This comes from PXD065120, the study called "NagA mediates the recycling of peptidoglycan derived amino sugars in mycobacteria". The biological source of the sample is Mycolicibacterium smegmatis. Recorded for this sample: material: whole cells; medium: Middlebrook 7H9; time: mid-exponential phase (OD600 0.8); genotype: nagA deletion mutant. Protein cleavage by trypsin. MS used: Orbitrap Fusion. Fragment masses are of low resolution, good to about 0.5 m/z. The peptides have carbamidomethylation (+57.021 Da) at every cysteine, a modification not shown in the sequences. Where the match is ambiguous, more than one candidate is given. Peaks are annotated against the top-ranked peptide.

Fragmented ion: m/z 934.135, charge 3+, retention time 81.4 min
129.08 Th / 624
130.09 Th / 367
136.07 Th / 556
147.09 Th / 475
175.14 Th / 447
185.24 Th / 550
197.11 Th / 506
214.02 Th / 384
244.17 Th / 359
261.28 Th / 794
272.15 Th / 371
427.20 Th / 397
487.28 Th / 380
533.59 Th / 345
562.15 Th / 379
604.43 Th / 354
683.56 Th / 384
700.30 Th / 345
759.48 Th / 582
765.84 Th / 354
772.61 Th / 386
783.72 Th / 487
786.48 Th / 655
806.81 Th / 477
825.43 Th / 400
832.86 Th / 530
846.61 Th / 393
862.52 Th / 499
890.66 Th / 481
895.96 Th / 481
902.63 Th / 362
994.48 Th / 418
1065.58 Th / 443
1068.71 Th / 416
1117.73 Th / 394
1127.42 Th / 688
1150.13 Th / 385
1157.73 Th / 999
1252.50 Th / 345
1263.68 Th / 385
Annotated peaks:
y1-H2O	129.08
imm Y	136.07
y1	147.09
b2	197.11
y2	261.28
y13^3	427.20
y4	487.28
y12^2	604.43
y7	786.48
b16^2	832.86
y9	994.48
y10	1065.58
y22^2	1127.42
b23^2	1157.73
y24^2	1252.50
Candidate: VPTSYPFRDGETDGAAAAAHALDLINK - 90%
PTMs: none
Elemental formula: C123H190N34O41
Cleavages seen: 12 of 26
Source protein: 4-aminobutyrate aminotransferase (gabT, I7FWM6)
Position in protein: 191-217
Order not fixed by the main ion series: V1-P2, S4-Y5, P6-G14, A19-H20, A21-D23